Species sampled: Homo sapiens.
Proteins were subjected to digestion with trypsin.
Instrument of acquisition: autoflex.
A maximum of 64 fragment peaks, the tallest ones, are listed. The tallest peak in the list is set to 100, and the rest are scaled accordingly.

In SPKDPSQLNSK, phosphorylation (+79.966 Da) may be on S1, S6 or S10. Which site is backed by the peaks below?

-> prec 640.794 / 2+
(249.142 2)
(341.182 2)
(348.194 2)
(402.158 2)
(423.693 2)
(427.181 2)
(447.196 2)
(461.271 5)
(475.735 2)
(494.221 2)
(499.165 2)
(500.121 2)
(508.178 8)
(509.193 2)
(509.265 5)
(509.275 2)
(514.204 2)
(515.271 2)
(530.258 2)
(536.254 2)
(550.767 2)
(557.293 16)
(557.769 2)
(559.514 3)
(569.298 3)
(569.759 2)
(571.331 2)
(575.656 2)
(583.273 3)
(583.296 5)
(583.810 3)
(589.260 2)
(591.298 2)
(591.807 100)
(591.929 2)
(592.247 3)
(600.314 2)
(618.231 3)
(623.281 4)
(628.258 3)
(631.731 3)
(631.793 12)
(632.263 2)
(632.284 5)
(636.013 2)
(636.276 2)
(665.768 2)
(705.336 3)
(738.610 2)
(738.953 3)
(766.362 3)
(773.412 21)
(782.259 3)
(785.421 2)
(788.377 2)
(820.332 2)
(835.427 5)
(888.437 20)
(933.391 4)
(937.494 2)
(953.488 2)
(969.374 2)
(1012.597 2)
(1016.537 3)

The site turns out to be S1: S(+79.97)PKDPSQLNSK. Compatible with y10++ at 557.293, y7 at 773.412 and y8 at 888.437: S1. Not compatible: S6. A fit to y10++ at 557.293, y7 at 773.412 and y8 at 888.437 is obtained with S1 and not with S10.

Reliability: 0.99
Fragment annotation:
ion	m/z
parent-H3PO4++	591.807
y7	773.412
y8	888.437
y10++	557.293
parent-H2O++	631.793
b4	508.178
y4	461.271
parent-NH3++	632.284
b8-H3PO4	835.427
b8	933.391
y9	1016.537
internal PKD	341.182
y5-H2O	571.331
y3	348.194
b7	820.332
b7-NH3++	402.158